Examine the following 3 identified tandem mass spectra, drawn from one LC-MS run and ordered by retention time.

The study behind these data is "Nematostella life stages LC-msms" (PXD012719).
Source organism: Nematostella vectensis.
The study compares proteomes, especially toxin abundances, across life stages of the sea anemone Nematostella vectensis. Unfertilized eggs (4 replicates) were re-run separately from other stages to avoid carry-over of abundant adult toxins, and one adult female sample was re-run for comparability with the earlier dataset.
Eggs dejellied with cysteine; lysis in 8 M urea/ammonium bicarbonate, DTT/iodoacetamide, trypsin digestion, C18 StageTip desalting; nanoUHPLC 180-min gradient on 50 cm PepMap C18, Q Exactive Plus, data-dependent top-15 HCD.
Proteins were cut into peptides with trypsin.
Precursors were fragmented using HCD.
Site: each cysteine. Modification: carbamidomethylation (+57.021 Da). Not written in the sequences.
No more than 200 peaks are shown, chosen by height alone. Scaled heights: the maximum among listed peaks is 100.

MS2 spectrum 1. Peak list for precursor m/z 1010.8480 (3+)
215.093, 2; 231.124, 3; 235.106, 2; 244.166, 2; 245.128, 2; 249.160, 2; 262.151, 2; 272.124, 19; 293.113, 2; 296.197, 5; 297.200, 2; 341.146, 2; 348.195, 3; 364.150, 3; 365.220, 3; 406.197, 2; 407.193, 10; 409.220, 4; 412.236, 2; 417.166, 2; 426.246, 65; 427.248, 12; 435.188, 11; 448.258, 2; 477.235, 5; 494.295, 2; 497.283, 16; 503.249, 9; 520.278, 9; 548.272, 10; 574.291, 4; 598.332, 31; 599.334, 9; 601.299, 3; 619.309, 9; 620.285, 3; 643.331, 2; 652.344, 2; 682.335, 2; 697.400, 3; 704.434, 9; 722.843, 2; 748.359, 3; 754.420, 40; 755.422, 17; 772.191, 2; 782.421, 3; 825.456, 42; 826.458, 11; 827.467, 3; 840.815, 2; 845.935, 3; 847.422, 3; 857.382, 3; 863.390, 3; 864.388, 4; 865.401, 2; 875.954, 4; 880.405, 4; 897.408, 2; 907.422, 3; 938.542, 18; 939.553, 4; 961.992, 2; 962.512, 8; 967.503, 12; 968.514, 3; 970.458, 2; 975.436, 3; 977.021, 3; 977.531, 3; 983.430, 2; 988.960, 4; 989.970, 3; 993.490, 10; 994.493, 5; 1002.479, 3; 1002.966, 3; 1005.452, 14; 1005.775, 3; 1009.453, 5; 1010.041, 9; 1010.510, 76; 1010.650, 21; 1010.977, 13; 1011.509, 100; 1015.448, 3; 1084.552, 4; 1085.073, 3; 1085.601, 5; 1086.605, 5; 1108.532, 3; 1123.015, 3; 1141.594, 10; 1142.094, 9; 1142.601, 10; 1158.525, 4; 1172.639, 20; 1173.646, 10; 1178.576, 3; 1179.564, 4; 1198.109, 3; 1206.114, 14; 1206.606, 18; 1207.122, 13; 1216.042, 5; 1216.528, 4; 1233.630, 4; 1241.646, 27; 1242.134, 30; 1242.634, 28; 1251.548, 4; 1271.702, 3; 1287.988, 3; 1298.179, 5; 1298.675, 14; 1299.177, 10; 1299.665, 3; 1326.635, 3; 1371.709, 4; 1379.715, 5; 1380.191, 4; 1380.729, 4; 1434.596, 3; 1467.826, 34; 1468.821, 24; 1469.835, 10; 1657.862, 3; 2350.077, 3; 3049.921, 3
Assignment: AAEYLAENNTGDNAKPVVSFIAGVTAPPGR at M+1 (confident, 99%)
Formula: C133H209N37O44
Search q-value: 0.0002
Organism: Nematostella vectensis
Peak identities:
235.106 internal-SF
272.124 b3
293.113 internal-EY
296.197 internal-PVV
297.200 internal-PVV isotope
364.150 internal-AEY
406.197 internal-EYL
407.193 a4
409.220 y4-NH3
426.246 y4
427.248 y4 isotope
435.188 b4
477.235 internal-AEYL
497.283 y5
520.278 a5
548.272 b5
598.332 y6
599.334 y6 isotope
601.299 b6-H2O
619.309 b6
697.400 y7
748.359 b7
754.420 y8
755.422 y8 isotope
825.456 y9
826.458 y9 isotope
827.467 y9 2nd isotope
938.542 y10
939.553 y10 isotope
977.021 y20^2+
977.531 y20^2+ isotope
1010.510 p^3+
1085.601 y11
1086.605 y11 isotope
1141.594 y23^2+
1142.094 y23^2+ isotope
1142.601 y23^2+ 2nd isotope
1172.639 y12
1173.646 y12 isotope
1206.114 y24^2+
1206.606 y24^2+ isotope
1241.646 y25^2+
1271.702 y13
1298.179 y26^2+
1298.675 y26^2+ isotope
1299.177 y26^2+ 2nd isotope
1379.715 y27^2+
1434.596 b14
1467.826 y15
1468.821 y15 isotope
1469.835 y15 2nd isotope

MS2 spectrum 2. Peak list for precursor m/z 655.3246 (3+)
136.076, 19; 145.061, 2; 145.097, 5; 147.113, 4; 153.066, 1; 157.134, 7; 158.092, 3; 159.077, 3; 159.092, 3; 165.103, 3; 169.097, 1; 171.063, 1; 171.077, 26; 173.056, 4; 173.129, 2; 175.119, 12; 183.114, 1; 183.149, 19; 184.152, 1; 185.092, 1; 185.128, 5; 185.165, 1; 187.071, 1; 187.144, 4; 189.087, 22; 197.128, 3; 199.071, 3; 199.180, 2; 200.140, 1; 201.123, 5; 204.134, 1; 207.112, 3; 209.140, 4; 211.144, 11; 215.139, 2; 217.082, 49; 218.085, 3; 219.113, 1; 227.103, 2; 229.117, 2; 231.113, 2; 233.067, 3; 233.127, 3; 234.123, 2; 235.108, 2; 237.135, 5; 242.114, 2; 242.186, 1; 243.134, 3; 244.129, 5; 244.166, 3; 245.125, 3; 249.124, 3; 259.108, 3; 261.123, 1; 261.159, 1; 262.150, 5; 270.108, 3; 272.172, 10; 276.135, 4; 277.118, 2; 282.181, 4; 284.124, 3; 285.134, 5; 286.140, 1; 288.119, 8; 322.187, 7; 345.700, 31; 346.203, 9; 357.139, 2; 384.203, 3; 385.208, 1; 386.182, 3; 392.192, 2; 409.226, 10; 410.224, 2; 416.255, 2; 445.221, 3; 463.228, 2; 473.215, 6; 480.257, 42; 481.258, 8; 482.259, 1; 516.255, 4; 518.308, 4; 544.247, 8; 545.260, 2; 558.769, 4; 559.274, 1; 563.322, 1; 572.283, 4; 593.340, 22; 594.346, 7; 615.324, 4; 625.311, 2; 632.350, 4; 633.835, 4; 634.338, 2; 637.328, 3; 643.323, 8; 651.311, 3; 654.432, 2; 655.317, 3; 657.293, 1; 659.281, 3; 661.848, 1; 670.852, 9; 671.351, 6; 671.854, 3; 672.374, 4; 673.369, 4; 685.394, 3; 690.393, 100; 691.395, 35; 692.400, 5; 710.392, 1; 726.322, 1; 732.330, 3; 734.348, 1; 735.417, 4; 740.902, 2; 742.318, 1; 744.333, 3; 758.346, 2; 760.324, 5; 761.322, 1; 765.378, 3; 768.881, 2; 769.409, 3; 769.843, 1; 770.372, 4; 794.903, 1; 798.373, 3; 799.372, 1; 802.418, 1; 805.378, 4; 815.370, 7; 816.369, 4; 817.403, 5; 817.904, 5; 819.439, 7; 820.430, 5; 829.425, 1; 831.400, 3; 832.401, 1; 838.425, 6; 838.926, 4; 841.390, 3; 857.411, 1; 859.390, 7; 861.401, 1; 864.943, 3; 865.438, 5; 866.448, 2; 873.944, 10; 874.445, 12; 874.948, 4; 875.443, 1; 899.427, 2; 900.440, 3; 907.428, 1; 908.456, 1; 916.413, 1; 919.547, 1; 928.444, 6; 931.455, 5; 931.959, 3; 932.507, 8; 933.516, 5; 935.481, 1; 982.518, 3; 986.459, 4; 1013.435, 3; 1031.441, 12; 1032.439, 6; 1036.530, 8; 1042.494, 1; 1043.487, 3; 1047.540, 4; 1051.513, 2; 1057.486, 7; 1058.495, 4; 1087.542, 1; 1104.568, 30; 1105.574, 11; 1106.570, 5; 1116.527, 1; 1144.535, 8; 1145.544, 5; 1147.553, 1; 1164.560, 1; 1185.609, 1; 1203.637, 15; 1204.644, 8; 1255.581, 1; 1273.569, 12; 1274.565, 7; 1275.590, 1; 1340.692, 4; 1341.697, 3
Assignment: TDASTFHVGDLEPLAFSR at M+1 (confident, 99%)
Formula: C87H131N23O29
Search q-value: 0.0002
Organism: Nematostella vectensis
Peak identities:
145.061 internal-GD-CO
157.134 internal-LA-CO
158.092 y1-NH3
159.077 internal-AS
173.056 internal-GD
175.119 y1
183.149 internal-PL-CO
184.152 internal-PL-CO isotope
185.128 internal-LA
187.071 internal-DA
189.087 a2
199.071 b2-H2O
201.123 internal-DL-CO
207.112 internal-FS-CO
209.140 internal-HV-CO
211.144 internal-PL
215.139 internal-LE-CO
217.082 b2
218.085 b2 isotope
219.113 internal-AF
227.103 internal-EP
229.117 internal-DL
231.113 internal-TF-H2O
235.108 internal-FS
237.135 internal-HV
243.134 internal-LE
245.125 y2-NH3
249.124 internal-TF
262.150 y2
270.108 b3-H2O
282.181 internal-PLA
285.134 internal-FH
286.140 internal-GDL
288.119 b3
345.700 y6^2+
346.203 y6^2+ isotope
357.139 b4-H2O
384.203 internal-FHV
385.208 internal-VGDL
386.182 internal-TFH
392.192 y3-NH3
410.224 y7^2+
463.228 y4-NH3
473.215 internal-STFH
480.257 y4
481.258 y4 isotope
482.259 y4 2nd isotope
593.340 y5
594.346 y5 isotope
661.848 y12-H2O^2+
670.852 y12^2+
671.351 y12^2+ isotope
671.854 y12^2+ 2nd isotope
673.369 y6-NH3
690.393 y6
691.395 y6 isotope
692.400 y6 2nd isotope
732.330 a7
742.318 b7-H2O
760.324 b7
761.322 b7 isotope
794.903 y14^2+
819.439 y7
829.425 y15-H2O^2+
831.400 a8
832.401 a8 isotope
838.425 y15^2+
838.926 y15^2+ isotope
841.390 b8-H2O
859.390 b8
864.943 y16-H2O^2+
865.438 y16-NH3^2+
873.944 y16^2+
874.445 y16^2+ isotope
874.948 y16^2+ 2nd isotope
875.443 y16^2+ 3rd isotope
916.413 b9
931.455 y17^2+
931.959 y17^2+ isotope
1013.435 b10-H2O
1031.441 b10
1032.439 b10 isotope
1047.540 y9
1087.542 y10-NH3
1104.568 y10
1105.574 y10 isotope
1106.570 y10 2nd isotope
1116.527 a11
1144.535 b11
1145.544 b11 isotope
1203.637 y11
1204.644 y11 isotope
1273.569 b12
1274.565 b12 isotope
1340.692 y12
1341.697 y12 isotope

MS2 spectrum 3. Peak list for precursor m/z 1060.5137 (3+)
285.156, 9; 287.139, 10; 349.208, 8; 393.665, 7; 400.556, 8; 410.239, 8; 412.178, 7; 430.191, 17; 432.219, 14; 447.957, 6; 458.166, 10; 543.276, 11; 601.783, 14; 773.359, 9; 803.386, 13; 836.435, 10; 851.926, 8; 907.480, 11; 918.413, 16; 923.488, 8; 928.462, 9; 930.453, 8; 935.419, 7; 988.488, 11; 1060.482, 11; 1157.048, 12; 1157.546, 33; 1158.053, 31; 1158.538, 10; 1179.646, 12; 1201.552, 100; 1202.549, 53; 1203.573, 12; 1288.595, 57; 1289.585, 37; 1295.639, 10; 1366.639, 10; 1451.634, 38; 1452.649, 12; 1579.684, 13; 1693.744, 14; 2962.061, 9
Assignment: DSVGAIIDSLAEVTLNGAYSPWDLEEAGER at M+2 (fairly confident, 90%)
Formula: C138H213N35O51
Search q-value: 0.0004
Organism: Nematostella vectensis
Peak identities:
285.156 internal-LNG
412.178 b5-H2O
430.191 b5
432.219 y4
543.276 b6
803.386 y7
918.413 y8
1201.552 y10
1202.549 y10 isotope
1451.634 y12
1452.649 y12 isotope
1579.684 y14
1693.744 y15